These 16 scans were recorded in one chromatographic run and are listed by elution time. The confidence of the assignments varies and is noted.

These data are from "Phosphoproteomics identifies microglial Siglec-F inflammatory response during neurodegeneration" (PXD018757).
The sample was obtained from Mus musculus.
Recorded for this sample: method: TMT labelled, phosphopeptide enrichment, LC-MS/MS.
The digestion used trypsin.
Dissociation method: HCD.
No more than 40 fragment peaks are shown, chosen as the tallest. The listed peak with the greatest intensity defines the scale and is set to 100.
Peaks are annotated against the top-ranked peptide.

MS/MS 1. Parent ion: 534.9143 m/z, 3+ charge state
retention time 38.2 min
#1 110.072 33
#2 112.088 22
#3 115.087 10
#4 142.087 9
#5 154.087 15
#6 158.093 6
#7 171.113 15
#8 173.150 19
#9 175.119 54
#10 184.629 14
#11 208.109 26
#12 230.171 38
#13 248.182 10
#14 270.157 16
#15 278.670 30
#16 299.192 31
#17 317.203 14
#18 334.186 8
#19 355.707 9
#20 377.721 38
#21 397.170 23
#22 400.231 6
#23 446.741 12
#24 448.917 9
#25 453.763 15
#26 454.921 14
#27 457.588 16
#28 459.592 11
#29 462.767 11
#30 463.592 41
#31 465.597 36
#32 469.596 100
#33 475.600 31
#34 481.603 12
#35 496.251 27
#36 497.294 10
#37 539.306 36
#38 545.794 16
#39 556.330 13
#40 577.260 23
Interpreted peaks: [(175.119, "y1 +R"), (556.330, "y4 +PQR"), (278.670, "y4^2"), (377.721, "y6^2 +PT"), (397.170, "b1 +(+229.16)-S(+79.97)"), (158.093, "y1-17"), (539.306, "y4-17"), (270.157, "y4-17^2"), (497.294, "b3-98"), (577.260, "b3-18"), (112.088, "imm(R-17)"), (230.171, "tag ion")]
Rank 1: (+229.16)-S(+79.97)PTSS(+79.97)PTPQRR, likely; (+229.16)-S(+79.97)PTS(+79.97)SPTPQRR, long shot
Same sequence; the site is what is uncertain.
Protein match: Dynamin-1 (Dnm1, P39053)

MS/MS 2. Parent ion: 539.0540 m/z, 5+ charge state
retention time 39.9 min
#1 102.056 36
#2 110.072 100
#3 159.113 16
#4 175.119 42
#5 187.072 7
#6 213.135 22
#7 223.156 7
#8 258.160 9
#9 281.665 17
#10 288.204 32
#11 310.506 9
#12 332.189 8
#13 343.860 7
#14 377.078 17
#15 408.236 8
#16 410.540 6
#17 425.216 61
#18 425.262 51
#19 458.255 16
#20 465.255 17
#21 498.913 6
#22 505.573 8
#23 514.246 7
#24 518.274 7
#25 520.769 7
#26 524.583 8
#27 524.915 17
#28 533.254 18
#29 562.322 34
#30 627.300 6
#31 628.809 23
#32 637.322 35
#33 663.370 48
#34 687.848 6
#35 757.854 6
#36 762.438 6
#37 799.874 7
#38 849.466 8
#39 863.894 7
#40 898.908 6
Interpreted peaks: [(175.119, "y1 +R"), (288.204, "y2 +I"), (425.262, "y3 +H"), (213.135, "y3^2"), (562.322, "y4 +H"), (281.665, "y4^2"), (663.370, "y5 +T"), (332.189, "y5^2"), (762.438, "y6 +V"), (849.466, "y7 +S"), (518.274, "y9^2 +GE"), (258.160, "b2^2 +(+229.16)-ER"), (465.255, "b5^2 +REE"), (310.506, "b5^3"), (637.322, "b8^2 +QTD"), (425.216, "b8^3"), (687.848, "b9^2 +T"), (408.236, "y3-17"), (520.769, "b6-17^2"), (628.809, "b8-17^2"), (187.072, "int GE"), (102.056, "imm(E)"), (110.072, "imm(H)")]
Rank 1: (+229.16)-ERREEQTDTS(+79.97)DGESVTHHIR, likely; (+229.16)-ERREEQTDT(+79.97)SDGESVTHHIR, long shot
Same sequence; the site is what is uncertain.
Protein match: Guanine nucleotide-binding protein-like 1 (Gnl1, P36916)

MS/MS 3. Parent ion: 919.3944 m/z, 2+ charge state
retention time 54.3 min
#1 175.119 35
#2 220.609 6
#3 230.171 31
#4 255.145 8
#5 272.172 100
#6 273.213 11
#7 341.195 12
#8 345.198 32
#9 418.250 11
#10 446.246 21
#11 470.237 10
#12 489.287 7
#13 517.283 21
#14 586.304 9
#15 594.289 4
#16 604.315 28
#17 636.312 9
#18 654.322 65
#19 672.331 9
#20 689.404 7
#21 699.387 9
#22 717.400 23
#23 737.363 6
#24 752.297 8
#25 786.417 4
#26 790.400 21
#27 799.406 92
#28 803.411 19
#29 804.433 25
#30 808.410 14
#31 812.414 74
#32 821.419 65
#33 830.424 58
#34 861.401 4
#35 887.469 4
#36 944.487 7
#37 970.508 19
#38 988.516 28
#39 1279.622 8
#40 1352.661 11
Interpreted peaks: [(175.119, "y1 +R"), (272.172, "y2 +P"), (752.297, "y6"), (345.198, "b1 +(+229.16)-D"), (446.246, "b2 +T"), (517.283, "b3 +A"), (604.315, "b4 +S"), (717.400, "b5 +L"), (804.433, "b6 +S"), (255.145, "y2-17"), (341.195, "y3-98"), (470.237, "y4-98"), (654.322, "y6-98"), (586.304, "b4-18"), (699.387, "b5-18"), (786.417, "b6-18"), (887.469, "b7-18"), (988.516, "b8-98"), (418.250, "a2"), (489.287, "a3"), (689.404, "a5"), (230.171, "tag ion")]
Rank 1: (+229.16)-DTASLSTT(+79.97)PSES(+79.97)PR, very likely; (+229.16)-DTASLST(+79.97)TPSES(+79.97)PR, long shot
Same sequence; the site is what is uncertain.
Calculated mass: 1836.7747 Da
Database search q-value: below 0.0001
Protein match: Gephyrin (Gphn, Q8BUV3)

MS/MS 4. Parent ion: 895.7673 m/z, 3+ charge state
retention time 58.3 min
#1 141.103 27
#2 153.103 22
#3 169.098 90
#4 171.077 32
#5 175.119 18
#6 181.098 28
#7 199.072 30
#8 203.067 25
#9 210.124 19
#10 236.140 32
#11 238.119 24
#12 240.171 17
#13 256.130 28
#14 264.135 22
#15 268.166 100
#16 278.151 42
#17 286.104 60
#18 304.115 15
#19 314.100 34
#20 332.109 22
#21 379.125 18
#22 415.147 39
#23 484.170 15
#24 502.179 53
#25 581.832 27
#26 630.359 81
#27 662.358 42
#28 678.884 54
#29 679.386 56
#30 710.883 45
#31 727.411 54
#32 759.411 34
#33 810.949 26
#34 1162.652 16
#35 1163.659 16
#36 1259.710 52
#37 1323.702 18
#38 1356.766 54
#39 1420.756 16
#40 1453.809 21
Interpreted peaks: [(175.119, "y1 +R"), (1323.702, "y9"), (662.358, "y9^2"), (1420.756, "y10 +P"), (710.883, "y10^2"), (759.411, "y11^2 +P"), (332.109, "b3 +(+42.01)-SSD"), (1162.652, "y8-64"), (1259.710, "y9-64"), (630.359, "y9-64^2"), (1356.766, "y10-64"), (678.884, "y10-64^2"), (1453.809, "y11-64"), (727.411, "y11-64^2"), (199.072, "b2-18"), (314.100, "b3-18"), (415.147, "b4-18"), (502.179, "b5-18"), (304.115, "a3"), (238.119, "int SPA-18"), (256.130, "int SPA"), (268.166, "int PAV"), (679.386, "y10-64^2 iso1"), (1163.659, "y8-64 iso1")]
Rank 1: (+42.01)-SSDTSPAVVTT(+79.97)PPPPSM(+15.99)PHK(+229.16)ER, long shot; (+42.01)-SSDTS(+79.97)PAVVTTPPPPSM(+15.99)PHK(+229.16)ER, long shot; (+42.01)-SSDTSPAVVT(+79.97)TPPPPSM(+15.99)PHK(+229.16)ER, long shot; (+42.01)-SSDT(+79.97)SPAVVTTPPPPSM(+15.99)PHK(+229.16)ER, long shot
Same sequence; the site is what is uncertain.

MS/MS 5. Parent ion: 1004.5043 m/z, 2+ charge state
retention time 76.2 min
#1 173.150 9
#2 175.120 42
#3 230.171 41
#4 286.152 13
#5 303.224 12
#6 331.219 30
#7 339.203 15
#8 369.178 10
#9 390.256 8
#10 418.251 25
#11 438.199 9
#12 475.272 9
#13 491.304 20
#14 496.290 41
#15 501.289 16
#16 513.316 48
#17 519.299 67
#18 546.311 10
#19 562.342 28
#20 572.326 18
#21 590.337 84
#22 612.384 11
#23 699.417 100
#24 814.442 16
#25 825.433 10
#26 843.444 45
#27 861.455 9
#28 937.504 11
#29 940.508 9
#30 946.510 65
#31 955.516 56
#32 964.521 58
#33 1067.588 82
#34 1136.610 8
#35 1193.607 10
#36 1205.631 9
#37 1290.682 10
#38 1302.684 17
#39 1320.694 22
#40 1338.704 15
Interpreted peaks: [(175.120, "y1 +R"), (513.316, "y4 +PLQ"), (612.384, "y5 +V"), (699.417, "y6 +S"), (814.442, "y7 +D"), (1067.588, "y10 +PGV"), (331.219, "b1 +(+229.16)-T"), (418.251, "b2 +S"), (519.299, "b3 +T"), (590.337, "b4 +A"), (286.152, "y2-17"), (496.290, "y4-17"), (1136.610, "y11-98"), (1320.694, "y13-98"), (501.289, "b3-18"), (572.326, "b4-18"), (843.444, "b7-98"), (303.224, "a1"), (390.256, "a2"), (491.304, "a3"), (562.342, "a4"), (955.516, "prec-98^2"), (339.203, "int PLQ"), (369.178, "int PGVD"), (230.171, "tag ion")]
Rank 1: (+229.16)-TSTAPSS(+79.97)PGVDSVPLQR, very likely; (+229.16)-TSTAPS(+79.97)SPGVDSVPLQR, long shot
Same sequence; the site is what is uncertain.
Calculated mass: 2006.9877 Da
Protein match: Catenin delta-2 (Ctnnd2, O35927)

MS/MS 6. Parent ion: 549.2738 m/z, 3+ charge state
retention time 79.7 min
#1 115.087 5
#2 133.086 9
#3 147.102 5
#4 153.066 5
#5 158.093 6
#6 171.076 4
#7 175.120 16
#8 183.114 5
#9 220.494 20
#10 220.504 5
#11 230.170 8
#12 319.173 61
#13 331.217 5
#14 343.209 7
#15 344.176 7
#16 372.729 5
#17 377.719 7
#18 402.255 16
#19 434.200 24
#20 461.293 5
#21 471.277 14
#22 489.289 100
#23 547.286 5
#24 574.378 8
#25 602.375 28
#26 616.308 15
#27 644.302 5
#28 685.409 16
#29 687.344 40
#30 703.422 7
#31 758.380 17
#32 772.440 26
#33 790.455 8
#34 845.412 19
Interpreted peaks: [(175.120, "y1 +R"), (319.173, "y3 +GS"), (434.200, "y4 +D"), (547.286, "y5 +I"), (331.217, "b1 +(+229.16)-T"), (402.255, "b2 +A"), (489.289, "b3 +S"), (602.375, "b4 +L"), (703.422, "b5 +T"), (790.455, "b6 +S"), (158.093, "y1-17"), (616.308, "y6-98"), (687.344, "y7-98"), (344.176, "y7-98^2"), (758.380, "y8-98"), (845.412, "y9-98"), (471.277, "b3-18"), (685.409, "b5-18"), (772.440, "b6-18"), (461.293, "a3"), (574.378, "a4"), (230.170, "tag ion")]
Rank 1: (+229.16)-TASLTSAAS(+79.97)IDGSR, near certain
Calculated mass: 1644.7923 Da
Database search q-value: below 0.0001
Protein match: Protein NDRG2 (Ndrg2, Q9QYG0)

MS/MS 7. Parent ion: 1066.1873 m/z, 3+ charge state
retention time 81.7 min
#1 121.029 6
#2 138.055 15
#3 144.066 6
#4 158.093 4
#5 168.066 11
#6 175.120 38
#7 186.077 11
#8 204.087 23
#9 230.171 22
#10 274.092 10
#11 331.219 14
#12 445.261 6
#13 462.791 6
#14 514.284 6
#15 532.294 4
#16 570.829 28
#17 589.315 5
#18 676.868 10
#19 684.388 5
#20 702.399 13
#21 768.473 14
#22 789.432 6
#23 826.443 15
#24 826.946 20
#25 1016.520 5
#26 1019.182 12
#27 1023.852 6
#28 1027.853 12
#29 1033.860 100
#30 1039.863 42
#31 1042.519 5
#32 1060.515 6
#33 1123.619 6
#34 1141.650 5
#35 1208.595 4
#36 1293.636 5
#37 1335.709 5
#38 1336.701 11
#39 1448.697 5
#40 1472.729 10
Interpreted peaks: [(175.120, "y1 +R"), (768.473, "y7"), (462.791, "y8^2 +R"), (570.829, "y10^2 +SE"), (676.868, "y12^2 +PD"), (826.443, "y15^2 +PTT"), (331.219, "b1 +(+229.16)-T"), (445.261, "b2 +N"), (532.294, "b3 +S"), (589.315, "b4 +G"), (702.399, "b5 +I"), (789.432, "b6 +S"), (158.093, "y1-17"), (1123.619, "y10-17"), (1335.709, "y12-17"), (514.284, "b3-18"), (684.388, "b5-18"), (1016.520, "b9-98"), (1060.515, "prec-17^3"), (230.171, "tag ion"), (826.946, "y15^2 iso1")]
Rank 1: (+229.16)-TNSGISS(+79.97)ASGGSTEPTTPDSERPAQALLR, toss-up; (+229.16)-TNSGISSAS(+79.97)GGSTEPTTPDSERPAQALLR, long shot; (+229.16)-TNSGISSASGGS(+79.97)TEPTTPDSERPAQALLR, long shot; (+229.16)-TNSGISSASGGST(+79.97)EPTTPDSERPAQALLR, long shot
Same sequence; the site is what is uncertain.
Protein match: Ral GTPase-activating protein subunit beta (Ralgapb, Q8BQZ4)

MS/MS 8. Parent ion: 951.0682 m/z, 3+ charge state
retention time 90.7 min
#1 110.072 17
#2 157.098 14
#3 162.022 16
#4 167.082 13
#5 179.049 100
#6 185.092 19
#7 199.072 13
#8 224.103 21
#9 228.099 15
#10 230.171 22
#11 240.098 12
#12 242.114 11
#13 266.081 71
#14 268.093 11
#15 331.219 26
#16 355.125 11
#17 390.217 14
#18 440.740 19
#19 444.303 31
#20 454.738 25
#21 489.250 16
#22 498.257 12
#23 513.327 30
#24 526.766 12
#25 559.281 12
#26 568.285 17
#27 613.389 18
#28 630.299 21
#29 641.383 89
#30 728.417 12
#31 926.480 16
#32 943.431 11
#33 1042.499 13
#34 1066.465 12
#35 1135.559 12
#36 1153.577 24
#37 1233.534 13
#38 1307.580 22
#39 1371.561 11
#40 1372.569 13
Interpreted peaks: [(179.049, "y1 +C(+57.02)"), (266.081, "y2 +S"), (1371.561, "y13"), (331.219, "b1 +(+229.16)-T"), (444.303, "b2 +L"), (1066.465, "y10-64"), (1307.580, "y13-64"), (513.327, "b3-98"), (641.383, "b4-98"), (728.417, "b5-98"), (157.098, "int PS-28"), (167.082, "int PS-18"), (185.092, "int PS"), (224.103, "int PSG-18"), (242.114, "int PSG"), (110.072, "imm(H)"), (230.171, "tag ion"), (1372.569, "y13 iso1")]
Rank 1: (+229.16)-TLS(+79.97)QSSES(+79.97)GTLPSGPPGHTM(+15.99)EVSC(+57.02), long shot; (+229.16)-TLS(+79.97)QSS(+79.97)ESGTLPSGPPGHTM(+15.99)EVSC(+57.02), long shot; (+229.16)-TLS(+79.97)QSSESGT(+79.97)LPSGPPGHTM(+15.99)EVSC(+57.02), long shot
Same sequence; the site is what is uncertain.

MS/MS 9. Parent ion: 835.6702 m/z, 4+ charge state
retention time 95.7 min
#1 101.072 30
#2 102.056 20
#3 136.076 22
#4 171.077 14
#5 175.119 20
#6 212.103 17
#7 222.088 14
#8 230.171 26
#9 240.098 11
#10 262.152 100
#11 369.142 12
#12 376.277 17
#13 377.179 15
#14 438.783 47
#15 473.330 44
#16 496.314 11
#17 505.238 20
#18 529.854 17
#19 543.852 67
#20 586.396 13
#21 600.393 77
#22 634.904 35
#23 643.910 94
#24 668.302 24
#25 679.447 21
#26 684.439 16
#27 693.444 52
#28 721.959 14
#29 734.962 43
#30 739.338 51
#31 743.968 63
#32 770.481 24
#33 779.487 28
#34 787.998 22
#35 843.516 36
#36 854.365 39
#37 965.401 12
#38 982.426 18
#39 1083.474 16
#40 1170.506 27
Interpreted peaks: [(175.119, "y1 +R"), (262.152, "y2 +S"), (377.179, "y3 +D"), (505.238, "y4 +Q"), (668.302, "y5 +Y"), (739.338, "y6 +A"), (854.365, "y7 +D"), (982.426, "y8 +Q"), (1083.474, "y9 +T"), (1170.506, "y10 +S"), (438.783, "b4^2"), (543.852, "b6^2 +PL"), (600.393, "b7^2 +I"), (643.910, "b8^2 +S"), (693.444, "b9^2 +V"), (743.968, "b10^2 +T"), (779.487, "b11^2 +A"), (843.516, "b12^2 +Q"), (965.401, "y8-17"), (634.904, "b8-18^2"), (684.439, "b9-18^2"), (734.962, "b10-18^2"), (770.481, "b11-18^2"), (101.072, "imm(Q)"), (102.056, "imm(E)"), (136.076, "imm(Y)"), (230.171, "tag ion")]
Rank 1: (+229.16)-TTSK(+229.16)PLISVTAQSST(+79.97)ESTQDAYQDSR, toss-up; (+229.16)-TTSK(+229.16)PLISVTAQSS(+79.97)TESTQDAYQDSR, long shot; (+229.16)-TTSK(+229.16)PLISVTAQS(+79.97)STESTQDAYQDSR, long shot
Same sequence; the site is what is uncertain.
Protein match: Disks large-associated protein 2 (Dlgap2, Q8BJ42)

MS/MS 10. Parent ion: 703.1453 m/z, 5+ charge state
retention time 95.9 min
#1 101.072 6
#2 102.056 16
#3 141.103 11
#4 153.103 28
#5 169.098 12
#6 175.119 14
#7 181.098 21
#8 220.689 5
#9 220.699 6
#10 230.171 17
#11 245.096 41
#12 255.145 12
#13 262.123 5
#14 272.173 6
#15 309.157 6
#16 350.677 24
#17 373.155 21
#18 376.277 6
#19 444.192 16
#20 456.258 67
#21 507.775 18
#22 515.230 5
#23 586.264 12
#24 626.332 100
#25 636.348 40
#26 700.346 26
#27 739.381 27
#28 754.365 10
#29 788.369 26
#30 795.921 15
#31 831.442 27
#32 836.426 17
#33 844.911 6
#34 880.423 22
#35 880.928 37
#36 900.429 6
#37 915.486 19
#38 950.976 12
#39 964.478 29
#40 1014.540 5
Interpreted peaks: [(175.119, "y1 +R"), (272.173, "y2 +P"), (456.258, "y4 +PS"), (700.346, "y6 +PM(+15.99)"), (350.677, "y6^2"), (900.429, "y8 +AE"), (1014.540, "b7"), (507.775, "b7^2"), (788.369, "b12^2"), (844.911, "b13^2 +L"), (880.423, "b14^2 +A"), (964.478, "b16^2 +PA"), (255.145, "y2-17"), (586.264, "y5-17"), (636.348, "y6-64"), (836.426, "y8-64"), (626.332, "b10-98^2"), (739.381, "b12-98^2"), (795.921, "b13-98^2"), (831.442, "b14-98^2"), (915.486, "b16-98^2"), (141.103, "int AP-28"), (169.098, "int AP"), (245.096, "int PM(+15.99)"), (373.155, "int PM(+15.99)Q"), (444.192, "int APM(+15.99)Q"), (515.230, "int PM(+15.99)QAA"), (101.072, "imm(Q)"), (102.056, "imm(E)"), (230.171, "tag ion"), (880.928, "b14^2 iso1")]
Rank 1: (+229.16)-LGAEEERPGT(+79.97)PELAPAPM(+15.99)QAAAVAEPM(+15.99)PSPR, very likely
Calculated mass: 3510.6727 Da
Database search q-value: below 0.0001
Protein match: SH3 and multiple ankyrin repeat domains protein 3 (Shank3, Q4ACU6)

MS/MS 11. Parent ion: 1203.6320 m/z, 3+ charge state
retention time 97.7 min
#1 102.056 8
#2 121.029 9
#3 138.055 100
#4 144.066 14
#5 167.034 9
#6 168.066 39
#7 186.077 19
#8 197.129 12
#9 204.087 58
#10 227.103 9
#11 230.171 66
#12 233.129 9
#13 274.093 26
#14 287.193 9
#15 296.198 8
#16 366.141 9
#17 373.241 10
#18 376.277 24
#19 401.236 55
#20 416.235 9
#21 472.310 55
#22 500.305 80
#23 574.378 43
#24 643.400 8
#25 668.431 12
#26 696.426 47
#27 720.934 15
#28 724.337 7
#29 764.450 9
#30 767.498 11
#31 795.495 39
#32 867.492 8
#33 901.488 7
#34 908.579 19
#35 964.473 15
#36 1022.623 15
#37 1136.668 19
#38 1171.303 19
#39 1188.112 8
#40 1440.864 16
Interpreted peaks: [(376.277, "y1 +K(+229.16)"), (574.378, "y3 +PT"), (287.193, "b1 +(+229.16)-G"), (401.236, "b2 +N"), (500.305, "b3 +V"), (696.426, "b5 +PV"), (795.495, "b6 +V"), (908.579, "b7 +L"), (1022.623, "b8 +N"), (1136.668, "b9 +N"), (643.400, "y4-98"), (1440.864, "y10-98"), (720.934, "y10-98^2"), (764.450, "y11-98^2"), (1188.112, "y18-98^2"), (373.241, "a2"), (472.310, "a3"), (668.431, "a5"), (767.498, "a6"), (197.129, "int VP"), (296.198, "int VPV"), (102.056, "imm(E)"), (230.171, "tag ion")]
Rank 1: (+229.16)-GNVPVVLNNPYSENEQSPASGK(+229.16)QS(+79.97)PTK(+229.16), very likely
Calculated mass: 3607.8492 Da
Protein match: Nitric oxide synthase 1 (Nos1, Q9Z0J4)

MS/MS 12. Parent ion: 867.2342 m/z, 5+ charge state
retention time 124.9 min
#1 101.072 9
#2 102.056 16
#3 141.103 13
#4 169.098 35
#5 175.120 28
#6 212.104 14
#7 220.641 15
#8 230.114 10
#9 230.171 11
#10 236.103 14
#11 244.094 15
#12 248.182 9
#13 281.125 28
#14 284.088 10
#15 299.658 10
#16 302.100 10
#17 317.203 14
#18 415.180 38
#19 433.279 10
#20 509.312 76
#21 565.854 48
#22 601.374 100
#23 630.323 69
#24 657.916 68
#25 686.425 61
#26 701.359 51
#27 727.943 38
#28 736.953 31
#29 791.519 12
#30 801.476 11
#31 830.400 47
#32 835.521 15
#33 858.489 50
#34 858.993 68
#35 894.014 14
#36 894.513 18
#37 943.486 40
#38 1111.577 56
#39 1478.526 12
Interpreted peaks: [(175.120, "y1 +R"), (630.323, "y5"), (701.359, "y6 +A"), (830.400, "y7 +E"), (943.486, "y8 +L"), (1111.577, "y10 +PA"), (791.519, "b3 +(+229.16)-K(+229.16)GF"), (509.312, "b5^2 +PE"), (565.854, "b6^2 +L"), (601.374, "b7^2 +A"), (657.916, "b8^2 +L"), (686.425, "b9^2 +G"), (736.953, "b10^2 +T"), (858.489, "b12^2 +QD"), (894.014, "b13^2 +A"), (727.943, "b10-18^2"), (141.103, "int AP-28"), (169.098, "int AP"), (212.104, "int PN"), (230.114, "int TQ"), (244.094, "int QD"), (302.100, "int ADD"), (101.072, "imm(Q)"), (102.056, "imm(E)"), (230.171, "tag ion"), (858.993, "b12^2 iso1"), (894.513, "b13^2 iso1")]
Rank 1: (+229.16)-K(+229.16)GFPELALGTQDAGSEGAADDVAPSS(+79.97)PNPALEAPTQER, toss-up; (+229.16)-K(+229.16)GFPELALGTQDAGSEGAADDVAPS(+79.97)SPNPALEAPTQER, long shot; (+229.16)-K(+229.16)GFPELALGTQDAGS(+79.97)EGAADDVAPSSPNPALEAPTQER, long shot
Same sequence; the site is what is uncertain.

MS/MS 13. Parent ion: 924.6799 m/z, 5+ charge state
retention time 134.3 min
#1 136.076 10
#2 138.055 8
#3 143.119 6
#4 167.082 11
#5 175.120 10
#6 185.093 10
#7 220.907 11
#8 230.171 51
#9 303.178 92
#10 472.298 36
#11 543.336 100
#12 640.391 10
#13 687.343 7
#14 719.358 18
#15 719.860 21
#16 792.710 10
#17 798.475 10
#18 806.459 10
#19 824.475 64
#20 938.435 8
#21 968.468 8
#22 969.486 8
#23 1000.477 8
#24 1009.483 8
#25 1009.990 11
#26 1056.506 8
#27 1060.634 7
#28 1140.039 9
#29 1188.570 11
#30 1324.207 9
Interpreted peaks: [(175.120, "y1 +R"), (303.178, "y2 +Q"), (687.343, "y6"), (719.358, "y13^2"), (472.298, "b2 +(+229.16)-LE"), (543.336, "b3 +A"), (640.391, "b4 +P"), (824.475, "b6 +PS"), (1009.483, "y19-98^2"), (806.459, "b6-18"), (167.082, "int PS-18"), (185.093, "int PS"), (136.076, "imm(Y)"), (230.171, "tag ion"), (719.860, "y13^2 iso1"), (1009.990, "y19-98^2 iso1")]
Rank 1: (+229.16)-LEAPPSPSLGSGLGSK(+229.16)PLPPYPTEPSS(+79.97)PERSPPSPATDQR, toss-up; (+229.16)-LEAPPSPSLGSGLGSK(+229.16)PLPPYPT(+79.97)EPSSPERSPPSPATDQR, long shot; (+229.16)-LEAPPSPSLGSGLGSK(+229.16)PLPPYPTEPS(+79.97)SPERSPPSPATDQR, long shot; (+229.16)-LEAPPSPS(+79.97)LGSGLGSK(+229.16)PLPPYPTEPSSPERSPPSPATDQR, long shot
Same sequence; the site is what is uncertain.

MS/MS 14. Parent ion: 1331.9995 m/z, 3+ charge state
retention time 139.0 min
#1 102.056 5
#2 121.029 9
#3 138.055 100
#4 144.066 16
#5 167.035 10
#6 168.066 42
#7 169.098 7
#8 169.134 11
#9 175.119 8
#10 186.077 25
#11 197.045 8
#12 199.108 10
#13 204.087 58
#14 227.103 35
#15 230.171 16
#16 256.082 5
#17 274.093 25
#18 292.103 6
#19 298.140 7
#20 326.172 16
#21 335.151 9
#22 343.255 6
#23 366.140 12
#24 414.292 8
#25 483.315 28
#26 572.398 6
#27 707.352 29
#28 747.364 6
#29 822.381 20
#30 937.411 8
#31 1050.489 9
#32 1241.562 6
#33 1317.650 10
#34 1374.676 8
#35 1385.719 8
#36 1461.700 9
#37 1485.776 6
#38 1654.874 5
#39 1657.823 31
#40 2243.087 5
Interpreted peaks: [(175.119, "y1 +R"), (335.151, "y2 +C(+57.02)"), (707.352, "y6"), (937.411, "y8 +DD"), (1050.489, "y9 +L"), (1317.650, "y12 +PGI"), (1374.676, "y13 +G"), (1461.700, "y14 +S"), (1657.823, "y16 +PV"), (343.255, "b1 +(+229.16)-L"), (414.292, "b2 +A"), (1241.562, "b11"), (483.315, "b3-98"), (747.364, "b5-18"), (1385.719, "b13-98"), (1654.874, "b16-98"), (298.140, "int APE"), (326.172, "int PEV"), (102.056, "imm(E)"), (230.171, "tag ion")]
Rank 1: (+229.16)-LAS(+79.97)PSGSTSSGLEVVAPEVTSAPVSGPGILDDSATIC(+57.02)R, very likely
Calculated mass: 3992.9493 Da
Protein match: Transcription intermediary factor 1-beta (Trim28, Q62318)

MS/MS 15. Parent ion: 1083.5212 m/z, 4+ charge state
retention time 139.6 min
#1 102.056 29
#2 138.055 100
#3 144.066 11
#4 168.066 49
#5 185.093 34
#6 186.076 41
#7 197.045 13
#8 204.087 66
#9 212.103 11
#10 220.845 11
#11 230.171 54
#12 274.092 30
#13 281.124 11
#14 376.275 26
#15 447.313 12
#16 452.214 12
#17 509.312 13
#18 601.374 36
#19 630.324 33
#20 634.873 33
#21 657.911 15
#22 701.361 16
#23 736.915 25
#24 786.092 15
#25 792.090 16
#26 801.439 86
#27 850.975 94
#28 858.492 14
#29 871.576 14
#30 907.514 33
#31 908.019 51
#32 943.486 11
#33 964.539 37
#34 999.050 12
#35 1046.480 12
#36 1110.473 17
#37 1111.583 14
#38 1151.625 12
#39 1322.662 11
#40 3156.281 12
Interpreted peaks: [(871.576, "b5"), (634.873, "b10^2"), (736.915, "b12^2 +FG"), (801.439, "b13^2 +E"), (850.975, "b14^2 +V"), (907.514, "b15^2 +L"), (964.539, "b16^2 +N"), (185.093, "y2-18"), (1110.473, "y10-18"), (999.050, "b17-98^2"), (452.214, "int PPEQ"), (102.056, "imm(E)"), (230.171, "tag ion"), (908.019, "b15^2 iso1")]
Rank 1: (+229.16)-VGGAK(+229.16)PAGGDFGEVLNS(+79.97)TANATSTMTTEPPPEQM(+15.99)TESP, toss-up; (+229.16)-VGGAK(+229.16)PAGGDFGEVLNS(+79.97)TANATSTM(+15.99)TTEPPPEQMTESP, long shot
Same sequence; the site is what is uncertain.

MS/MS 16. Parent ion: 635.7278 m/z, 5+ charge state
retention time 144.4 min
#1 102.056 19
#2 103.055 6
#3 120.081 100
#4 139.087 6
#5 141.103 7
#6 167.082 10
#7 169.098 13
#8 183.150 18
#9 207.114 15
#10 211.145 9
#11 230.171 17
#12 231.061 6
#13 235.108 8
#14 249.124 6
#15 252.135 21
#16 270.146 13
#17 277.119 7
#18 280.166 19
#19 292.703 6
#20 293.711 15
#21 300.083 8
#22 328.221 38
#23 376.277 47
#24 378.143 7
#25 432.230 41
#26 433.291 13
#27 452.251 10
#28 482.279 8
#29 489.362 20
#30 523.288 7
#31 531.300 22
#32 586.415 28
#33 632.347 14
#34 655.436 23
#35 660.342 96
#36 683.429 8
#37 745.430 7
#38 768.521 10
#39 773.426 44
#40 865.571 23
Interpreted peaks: [(376.277, "y1 +K(+229.16)"), (489.362, "y2 +L"), (586.415, "y3 +P"), (293.711, "y3^2"), (482.279, "y6^2 +PLS(+79.97)"), (432.230, "b2 +(+229.16)-SD"), (531.300, "b3 +V"), (660.342, "b4 +E"), (773.426, "b5 +I"), (655.436, "y4-98"), (328.221, "y4-98^2"), (768.521, "y5-98"), (865.571, "y6-98"), (433.291, "y6-98^2"), (632.347, "a4"), (745.430, "a5"), (141.103, "int PA-28"), (169.098, "int PA"), (183.150, "int IP-28"), (207.114, "int FS-28"), (211.145, "int IP"), (231.061, "int DD"), (235.108, "int FS"), (249.124, "int FE-28"), (252.135, "int PAT-18"), (270.146, "int PAT"), (277.119, "int FE"), (378.143, "int PLS(+79.97)"), (102.056, "imm(E)"), (120.081, "imm(F)"), (230.171, "tag ion")]
Rank 1: (+229.16)-SDVEIPATVTAFSFEDDSAPLS(+79.97)PLK(+229.16), very likely
Calculated mass: 3173.5827 Da
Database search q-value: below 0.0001
Protein match: Gamma-adducin (Add3, Q9QYB5)